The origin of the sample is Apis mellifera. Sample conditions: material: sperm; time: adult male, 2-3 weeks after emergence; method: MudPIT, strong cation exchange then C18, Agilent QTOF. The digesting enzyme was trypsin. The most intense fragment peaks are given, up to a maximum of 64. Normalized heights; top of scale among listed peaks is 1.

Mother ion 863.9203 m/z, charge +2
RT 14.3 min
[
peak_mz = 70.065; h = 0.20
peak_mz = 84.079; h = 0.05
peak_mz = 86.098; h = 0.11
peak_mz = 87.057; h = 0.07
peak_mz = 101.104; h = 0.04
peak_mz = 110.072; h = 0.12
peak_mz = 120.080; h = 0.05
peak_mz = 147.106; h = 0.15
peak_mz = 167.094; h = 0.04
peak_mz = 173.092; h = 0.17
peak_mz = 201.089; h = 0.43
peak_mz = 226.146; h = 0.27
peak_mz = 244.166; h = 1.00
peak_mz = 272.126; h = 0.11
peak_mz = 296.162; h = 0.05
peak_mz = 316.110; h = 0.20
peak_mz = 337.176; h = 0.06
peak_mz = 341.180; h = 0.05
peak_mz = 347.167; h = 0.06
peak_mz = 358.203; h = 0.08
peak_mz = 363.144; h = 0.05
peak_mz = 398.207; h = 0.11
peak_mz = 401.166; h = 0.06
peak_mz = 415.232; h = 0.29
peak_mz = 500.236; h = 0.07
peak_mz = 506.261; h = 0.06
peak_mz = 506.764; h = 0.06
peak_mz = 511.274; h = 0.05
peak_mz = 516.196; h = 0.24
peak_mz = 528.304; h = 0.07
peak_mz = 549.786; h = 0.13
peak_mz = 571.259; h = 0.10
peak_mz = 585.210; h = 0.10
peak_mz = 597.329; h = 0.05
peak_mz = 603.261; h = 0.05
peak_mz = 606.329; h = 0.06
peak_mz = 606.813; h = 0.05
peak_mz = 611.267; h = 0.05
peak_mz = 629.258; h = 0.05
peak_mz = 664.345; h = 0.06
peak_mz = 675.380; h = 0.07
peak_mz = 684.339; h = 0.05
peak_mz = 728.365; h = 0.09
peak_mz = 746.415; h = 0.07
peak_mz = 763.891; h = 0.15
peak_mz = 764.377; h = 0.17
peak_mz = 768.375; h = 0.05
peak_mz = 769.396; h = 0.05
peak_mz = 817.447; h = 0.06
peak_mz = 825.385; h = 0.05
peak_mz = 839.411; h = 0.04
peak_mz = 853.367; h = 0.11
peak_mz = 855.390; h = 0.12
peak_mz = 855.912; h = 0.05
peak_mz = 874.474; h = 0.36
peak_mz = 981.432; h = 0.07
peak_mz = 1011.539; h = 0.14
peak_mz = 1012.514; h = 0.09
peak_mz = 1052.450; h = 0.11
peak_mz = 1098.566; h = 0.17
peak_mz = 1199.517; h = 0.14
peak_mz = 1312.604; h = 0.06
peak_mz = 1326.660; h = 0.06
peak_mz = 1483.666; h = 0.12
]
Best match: AEAEDISHGAAFLGNPK
Certainty: 0.99
Chemical formula: C75H115N21O26
Theoretical neutral mass: 1725.8322 Da
Intensity explained: 78%
Backbone bonds with an ion: 14 of 16
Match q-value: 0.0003
Protein's organism: Apis mellifera
Explained peaks: y2 244.166, b2 201.089, y9 874.474, y4 415.232, b5 516.196, imm. P 70.065, AED internal 316.110, y11 1098.566, a2 173.092, y15²⁺ 763.891, b12 1199.517, y10 1011.539, y11²⁺ 549.786, prec-NH3²⁺ 855.390, imm. H 110.072, b15 1483.666, b11 1052.450, imm. L/I 86.098, b8 853.367, b3 272.126, y4-NH3 398.207, y14²⁺ 728.365, y3 358.203, y7 746.415, y5 528.304, y6 675.380, imm. N 87.057, b10 981.432, y10²⁺ M+1 506.764, y8 817.447, b13 1312.604, b4 401.166, GAAF internal 347.167, y12²⁺ 606.329, y10²⁺ 506.261, y13 1326.660, b6-H2O 611.267, imm. K-NH3 84.079, b6 629.258, y5-NH3 511.274, imm. F 120.080, y3-NH3 341.180, y12-H2O²⁺ 597.329